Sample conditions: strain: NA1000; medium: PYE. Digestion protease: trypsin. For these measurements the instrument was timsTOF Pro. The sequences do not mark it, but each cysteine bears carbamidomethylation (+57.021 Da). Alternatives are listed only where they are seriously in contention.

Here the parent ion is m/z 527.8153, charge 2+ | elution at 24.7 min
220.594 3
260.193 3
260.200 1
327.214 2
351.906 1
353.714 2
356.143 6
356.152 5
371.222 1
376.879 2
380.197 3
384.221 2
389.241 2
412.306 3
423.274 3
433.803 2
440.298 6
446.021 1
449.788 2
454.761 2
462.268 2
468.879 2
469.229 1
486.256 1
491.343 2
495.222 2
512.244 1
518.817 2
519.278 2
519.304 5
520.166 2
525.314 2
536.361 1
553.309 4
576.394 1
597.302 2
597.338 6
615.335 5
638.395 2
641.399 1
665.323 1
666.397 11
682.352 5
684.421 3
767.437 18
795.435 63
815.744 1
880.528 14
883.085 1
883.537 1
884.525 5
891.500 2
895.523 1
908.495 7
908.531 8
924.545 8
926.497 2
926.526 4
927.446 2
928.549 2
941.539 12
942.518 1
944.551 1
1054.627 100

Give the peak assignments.
260.200 (y2 +LK), 389.241 (y3 +E), 615.335 (y5 +PE), 884.525 (y7 +LR), 941.539 (y8 +G), 440.298 (b4), 666.397 (b6 +PE), 795.435 (b7 +E), 908.531 (b8 +L), 454.761 (b8++), 371.222 (y3-H2O), 462.268 (y8-H2O++), 423.274 (b4-NH3), 891.500 (b8-NH3), 412.306 (a4), 638.395 (a6), 767.437 (a7), 880.528 (a8), 518.817 (precursor-H2O++), 519.304 (precursor-NH3++), 1054.627 (precursor), 327.214 (int. GLR), 356.143 (int. PEE), 469.229 (int. PEEL), 512.244 (int. RPEE)

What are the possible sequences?
- LGLRPEELK: high

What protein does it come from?
Alanine racemase (alr, Q9A7Q9), residues 136 to 144.